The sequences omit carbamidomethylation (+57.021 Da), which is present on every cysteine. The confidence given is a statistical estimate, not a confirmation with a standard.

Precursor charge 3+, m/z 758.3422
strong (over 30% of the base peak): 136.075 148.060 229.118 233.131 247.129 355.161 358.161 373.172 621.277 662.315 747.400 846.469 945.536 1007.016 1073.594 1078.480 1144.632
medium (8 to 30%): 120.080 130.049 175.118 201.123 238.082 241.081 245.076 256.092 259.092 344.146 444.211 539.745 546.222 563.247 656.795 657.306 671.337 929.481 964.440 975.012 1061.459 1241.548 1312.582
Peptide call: VN(+0.98)YANVSTNNYALDEVEEVE
How sure: favoured, 65%
Runners-up: VNYAN(+0.98)VSTNNYALDEVEEVE - outside chance, 20%; another sequence or form - outside chance, 15%
Source protein: Uncharacterized protein (KIW84_061780, A0A9D4W584)
Location: 125-144
Species: Pisum sativum
Measured neutral mass: 2272.005 Da
Ion assignments (top candidate): 148.060 [y1]; 247.129 [y2]; 563.247 [b5]; 662.315 [b6]; 964.440 [b9]; 1078.480 [b10]; 1241.548 [b11]; 1312.582 [b12]; 130.049 [y1-18]; 229.118 [y2-18]; 358.161 [y3-18]; 546.222 [b5-17]; 1061.459 [b10-17]; 241.081 [internal EE-18]; 245.076 [internal DE]; 259.092 [internal EE]; 344.146 [internal DEV]; 136.075 [Imm-Y]

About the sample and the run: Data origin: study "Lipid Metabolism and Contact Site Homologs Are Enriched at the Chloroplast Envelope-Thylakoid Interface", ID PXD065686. The sample was obtained from Lathyrus oleraceus. Sample details: material: chloroplast membrane fraction; extract: sucrose gradient membrane fraction, in-gel tryptic digest. Cleavage enzyme: trypsin. Which instrument? Orbitrap Eclipse.